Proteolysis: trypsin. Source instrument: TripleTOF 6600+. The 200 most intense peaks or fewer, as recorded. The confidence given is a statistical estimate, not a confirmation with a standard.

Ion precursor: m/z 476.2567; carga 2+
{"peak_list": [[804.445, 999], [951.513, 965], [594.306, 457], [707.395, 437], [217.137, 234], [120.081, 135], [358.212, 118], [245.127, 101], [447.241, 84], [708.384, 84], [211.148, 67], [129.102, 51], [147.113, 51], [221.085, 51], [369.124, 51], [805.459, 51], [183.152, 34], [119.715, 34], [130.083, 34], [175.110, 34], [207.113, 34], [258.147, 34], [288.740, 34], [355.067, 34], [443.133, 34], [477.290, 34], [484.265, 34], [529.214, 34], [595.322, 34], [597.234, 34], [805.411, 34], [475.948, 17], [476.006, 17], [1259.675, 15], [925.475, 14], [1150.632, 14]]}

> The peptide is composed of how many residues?
Peptide length = 8 residues.

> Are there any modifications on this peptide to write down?
No, nothing to report.

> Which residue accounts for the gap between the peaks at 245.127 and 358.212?
Delta = 113.085; match: leucine or isoleucine (L/I) (residue mass 113.084).

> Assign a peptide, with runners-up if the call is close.
FPIFGGWK
Confidence: very high, 99%

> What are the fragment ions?
147.113 [y1+], 447.241 [y4+], 594.306 [y5+], 707.395 [y6+], 804.445 [y7+], 245.127 [b2+], 358.212 [b3+], 805.411 [b7+], 129.102 [y1-H2O+], 217.137 [a2+], 951.513 [precursor+], 120.081 [imm(F)]

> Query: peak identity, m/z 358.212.
The peak at m/z 358.212 is the ion b3+, which here means the first 3 residues (FPI), charge 1+.